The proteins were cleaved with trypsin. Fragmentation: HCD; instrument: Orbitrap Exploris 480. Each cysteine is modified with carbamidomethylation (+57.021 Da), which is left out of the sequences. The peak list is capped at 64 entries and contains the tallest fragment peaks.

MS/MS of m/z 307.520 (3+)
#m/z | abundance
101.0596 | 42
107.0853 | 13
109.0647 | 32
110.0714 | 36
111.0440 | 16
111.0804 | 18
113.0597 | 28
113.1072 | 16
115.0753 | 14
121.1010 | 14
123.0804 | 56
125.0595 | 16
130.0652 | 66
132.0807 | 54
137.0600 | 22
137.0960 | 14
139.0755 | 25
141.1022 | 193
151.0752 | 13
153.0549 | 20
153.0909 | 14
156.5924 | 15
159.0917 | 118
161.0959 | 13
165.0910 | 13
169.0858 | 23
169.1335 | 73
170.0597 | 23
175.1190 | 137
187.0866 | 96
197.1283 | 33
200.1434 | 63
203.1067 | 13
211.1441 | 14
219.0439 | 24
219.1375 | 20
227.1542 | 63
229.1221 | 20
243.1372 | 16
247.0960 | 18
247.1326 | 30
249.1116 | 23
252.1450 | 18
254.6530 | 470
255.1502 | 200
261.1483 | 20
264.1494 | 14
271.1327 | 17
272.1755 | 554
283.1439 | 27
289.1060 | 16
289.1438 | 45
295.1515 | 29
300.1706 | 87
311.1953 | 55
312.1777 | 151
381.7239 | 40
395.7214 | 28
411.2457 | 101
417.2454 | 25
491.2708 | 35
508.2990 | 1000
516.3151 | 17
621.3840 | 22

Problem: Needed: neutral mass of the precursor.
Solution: First m/z − 1.00728, then × 3: 919.538 Da.

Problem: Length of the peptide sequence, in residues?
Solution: 7 amino acid residues.

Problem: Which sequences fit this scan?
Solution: LWIPVHR
Match confidence: firm
Runners-up: none in contention

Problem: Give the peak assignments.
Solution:
  508.2990 y4
  272.1755 a2
  254.6530 y4++
  312.1777 y2
  175.1190 y1
  159.0917 imm(W)
  411.2457 y3
  300.1706 b2
  169.1335 internal PV-CO
  311.1953 y5++
  110.0714 imm(H)
  491.2708 y4-NH3
  197.1283 internal PV
  295.1515 y2-NH3
  395.7214 y6-NH3++
  621.3840 y5
  156.5924 y2++
  211.1441 internal IP

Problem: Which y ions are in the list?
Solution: y1, y2, y3, y4 and y5.

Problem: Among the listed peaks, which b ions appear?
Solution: b2.

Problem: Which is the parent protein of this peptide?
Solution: 2,3-bisphosphoglycerate-dependent phosphoglycerate mutase (gpmA, A0ABY3H0D2, Streptomyces albidoflavus), residues 79 to 85.

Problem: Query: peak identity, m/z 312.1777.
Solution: m/z 312.1777: y2, the last 2 residues (HR), charge 1+.